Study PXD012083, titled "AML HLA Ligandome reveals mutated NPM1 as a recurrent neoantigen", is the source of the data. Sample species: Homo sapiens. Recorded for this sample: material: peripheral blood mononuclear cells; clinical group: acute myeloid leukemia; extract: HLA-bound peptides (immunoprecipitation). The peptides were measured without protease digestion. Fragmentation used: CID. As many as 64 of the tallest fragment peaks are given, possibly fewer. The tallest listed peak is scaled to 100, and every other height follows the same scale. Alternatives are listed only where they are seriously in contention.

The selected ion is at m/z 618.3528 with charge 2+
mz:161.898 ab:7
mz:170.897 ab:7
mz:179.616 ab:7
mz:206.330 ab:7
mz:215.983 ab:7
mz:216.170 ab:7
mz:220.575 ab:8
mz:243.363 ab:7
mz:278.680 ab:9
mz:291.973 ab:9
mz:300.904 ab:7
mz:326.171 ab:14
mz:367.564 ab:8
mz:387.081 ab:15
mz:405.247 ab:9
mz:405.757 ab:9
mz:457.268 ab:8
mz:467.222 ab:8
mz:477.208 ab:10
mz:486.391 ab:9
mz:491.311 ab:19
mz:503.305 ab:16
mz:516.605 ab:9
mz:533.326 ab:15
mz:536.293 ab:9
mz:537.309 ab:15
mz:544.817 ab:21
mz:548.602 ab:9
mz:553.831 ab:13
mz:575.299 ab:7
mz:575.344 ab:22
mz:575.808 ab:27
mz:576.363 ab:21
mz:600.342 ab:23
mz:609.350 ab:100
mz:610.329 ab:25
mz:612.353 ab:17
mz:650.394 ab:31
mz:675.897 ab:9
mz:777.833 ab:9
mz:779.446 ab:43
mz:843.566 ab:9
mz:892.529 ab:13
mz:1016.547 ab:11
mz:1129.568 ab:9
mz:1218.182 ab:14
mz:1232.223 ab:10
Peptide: ETLLEISKRF 0.99
Mods: none | Monoisotopic mass: 1234.6921 Da | Share of listed intensity explained: 39% | Backbone bonds with an ion: 6 of 9 | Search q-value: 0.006 | Protein match: Hexokinase-2 (HK2, P52789) | Neutral mass: 1234.691 Da
Peak assignments: 326.171 b3-18, 457.268 b4, 503.305 y8^2, 537.309 y4, 544.817 y9-18^2, 553.831 y9^2, 609.350 precursor-18^2, 650.394 y5, 779.446 y6, 892.529 y7